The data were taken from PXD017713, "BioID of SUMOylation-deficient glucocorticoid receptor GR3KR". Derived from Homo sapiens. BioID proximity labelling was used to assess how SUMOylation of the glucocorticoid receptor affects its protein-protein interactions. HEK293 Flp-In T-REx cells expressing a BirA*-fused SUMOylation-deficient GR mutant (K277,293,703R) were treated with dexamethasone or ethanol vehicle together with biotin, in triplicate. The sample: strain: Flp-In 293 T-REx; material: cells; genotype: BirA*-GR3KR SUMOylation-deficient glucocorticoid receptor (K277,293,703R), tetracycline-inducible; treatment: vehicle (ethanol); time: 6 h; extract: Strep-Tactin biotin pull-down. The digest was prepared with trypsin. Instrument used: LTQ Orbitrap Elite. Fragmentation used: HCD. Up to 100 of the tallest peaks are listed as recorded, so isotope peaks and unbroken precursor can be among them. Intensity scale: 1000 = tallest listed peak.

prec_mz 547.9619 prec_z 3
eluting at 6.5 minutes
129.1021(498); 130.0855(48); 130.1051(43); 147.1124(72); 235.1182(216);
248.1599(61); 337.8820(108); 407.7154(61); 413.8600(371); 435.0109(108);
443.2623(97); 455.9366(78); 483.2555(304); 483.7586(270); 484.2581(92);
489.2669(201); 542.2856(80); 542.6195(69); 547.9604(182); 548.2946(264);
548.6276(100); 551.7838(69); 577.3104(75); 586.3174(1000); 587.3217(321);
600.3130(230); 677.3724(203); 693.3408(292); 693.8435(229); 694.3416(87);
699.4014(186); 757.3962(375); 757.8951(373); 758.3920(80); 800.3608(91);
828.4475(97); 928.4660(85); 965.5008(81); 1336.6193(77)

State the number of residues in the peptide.
Peptide length = 15 residues.

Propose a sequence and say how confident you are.
KKGEPHHELPPGSTK (confidence 99%)

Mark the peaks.
y(6) 586.32, b(2)^2 129.10, y(14)^2 757.40, y(14)^2+i 757.90, y(6)+i 587.32, y(9)^2 483.26, y(13)^2 693.34, y(9)^2+i 483.76, precursor^3+i 548.29, y(11)^2 600.31, y(13)^2+i 693.84, int PH 235.12, b(6) 677.37, y(5) 489.27, y(7) 699.40, precursor^3 547.96, precursor^3+2i 548.63, b(4) 443.26, y(8) 828.45, y(9)^2+2i 484.26, y(13)^2+2i 694.34, y(9) 965.50, precursor-17^3 542.29, y(14)^2+2i 758.39, b(10)^2 577.31, y(1) 147.11, y(10)^2 551.78, precursor-17^3+i 542.62, b(7)^2 407.72, y(2) 248.16, y(1)-17 130.09